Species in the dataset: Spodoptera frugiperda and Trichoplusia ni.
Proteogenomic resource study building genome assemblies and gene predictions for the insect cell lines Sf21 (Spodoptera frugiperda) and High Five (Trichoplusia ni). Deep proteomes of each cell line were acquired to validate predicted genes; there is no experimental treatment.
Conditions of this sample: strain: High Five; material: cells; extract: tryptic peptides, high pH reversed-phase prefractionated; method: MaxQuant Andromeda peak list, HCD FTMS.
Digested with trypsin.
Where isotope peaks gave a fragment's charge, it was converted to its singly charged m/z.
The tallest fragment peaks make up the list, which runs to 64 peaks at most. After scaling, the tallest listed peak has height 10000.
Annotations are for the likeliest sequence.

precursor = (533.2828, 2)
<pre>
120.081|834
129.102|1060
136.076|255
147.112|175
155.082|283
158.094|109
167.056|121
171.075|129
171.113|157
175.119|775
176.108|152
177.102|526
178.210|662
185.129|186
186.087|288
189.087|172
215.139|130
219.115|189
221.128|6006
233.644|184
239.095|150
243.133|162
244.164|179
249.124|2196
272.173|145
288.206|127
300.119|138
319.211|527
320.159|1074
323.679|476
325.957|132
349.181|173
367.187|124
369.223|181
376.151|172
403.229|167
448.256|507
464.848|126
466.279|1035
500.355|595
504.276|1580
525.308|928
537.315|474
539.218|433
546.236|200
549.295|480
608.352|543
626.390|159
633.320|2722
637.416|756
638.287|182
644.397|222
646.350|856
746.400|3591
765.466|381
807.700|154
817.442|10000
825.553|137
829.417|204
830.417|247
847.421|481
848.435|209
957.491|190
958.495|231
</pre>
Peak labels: immonium F = 120.08, y1-NH3 = 158.09, y1 = 175.12, int AL = 185.13, int LE-CO = 215.14, a2 = 221.13, int LE = 243.13, b2 = 249.12, b3 = 320.16, y3 = 403.23, y4 = 504.28, y5 = 633.32, y6 = 746.40, y7 = 817.44
Ranking: {"TFALETVER": "99%"}
Modified residues: none | Observed mass: 1064.551 Da